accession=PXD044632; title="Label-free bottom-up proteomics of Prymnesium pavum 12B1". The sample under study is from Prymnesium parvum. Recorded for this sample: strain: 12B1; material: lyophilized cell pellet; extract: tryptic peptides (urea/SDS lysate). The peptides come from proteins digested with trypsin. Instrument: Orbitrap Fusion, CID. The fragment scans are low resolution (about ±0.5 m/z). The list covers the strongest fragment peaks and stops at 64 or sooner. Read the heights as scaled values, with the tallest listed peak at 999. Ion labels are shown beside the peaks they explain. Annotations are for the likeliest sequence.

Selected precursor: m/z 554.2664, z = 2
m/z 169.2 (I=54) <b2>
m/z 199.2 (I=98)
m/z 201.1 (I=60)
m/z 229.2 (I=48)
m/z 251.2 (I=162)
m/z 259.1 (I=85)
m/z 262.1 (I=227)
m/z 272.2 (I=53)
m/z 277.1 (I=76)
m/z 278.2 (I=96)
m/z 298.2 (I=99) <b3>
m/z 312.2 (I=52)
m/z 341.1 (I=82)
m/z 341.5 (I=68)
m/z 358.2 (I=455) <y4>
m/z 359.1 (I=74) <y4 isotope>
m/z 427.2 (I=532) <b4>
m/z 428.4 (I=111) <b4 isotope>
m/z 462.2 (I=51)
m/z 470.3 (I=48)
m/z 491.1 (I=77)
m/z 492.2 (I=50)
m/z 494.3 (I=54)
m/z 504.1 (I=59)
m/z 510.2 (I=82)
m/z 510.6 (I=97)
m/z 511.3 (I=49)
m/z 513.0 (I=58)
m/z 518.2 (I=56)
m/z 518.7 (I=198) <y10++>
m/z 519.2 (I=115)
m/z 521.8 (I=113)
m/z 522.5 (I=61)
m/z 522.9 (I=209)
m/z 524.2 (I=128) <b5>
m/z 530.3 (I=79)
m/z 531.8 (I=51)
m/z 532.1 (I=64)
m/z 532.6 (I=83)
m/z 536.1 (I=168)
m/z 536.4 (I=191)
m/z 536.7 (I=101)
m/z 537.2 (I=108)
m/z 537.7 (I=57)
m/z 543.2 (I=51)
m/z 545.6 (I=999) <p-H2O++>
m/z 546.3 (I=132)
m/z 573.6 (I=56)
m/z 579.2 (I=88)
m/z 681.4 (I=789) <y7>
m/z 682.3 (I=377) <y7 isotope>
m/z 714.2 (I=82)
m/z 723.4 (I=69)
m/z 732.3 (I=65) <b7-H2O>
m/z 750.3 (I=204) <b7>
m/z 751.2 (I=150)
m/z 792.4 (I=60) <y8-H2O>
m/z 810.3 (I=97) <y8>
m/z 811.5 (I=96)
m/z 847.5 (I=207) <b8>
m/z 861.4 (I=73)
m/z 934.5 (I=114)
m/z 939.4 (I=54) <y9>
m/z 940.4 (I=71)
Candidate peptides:
* APEEPPEPGGK, probability 99%
Modified residues: none
Molecular formula: C48H74N12O18
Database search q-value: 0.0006
Protein's organism: Prymnesium parvum
Measured neutral mass: 1106.518 Da
Order not fixed by the main ion series: P6-E7, G9-K11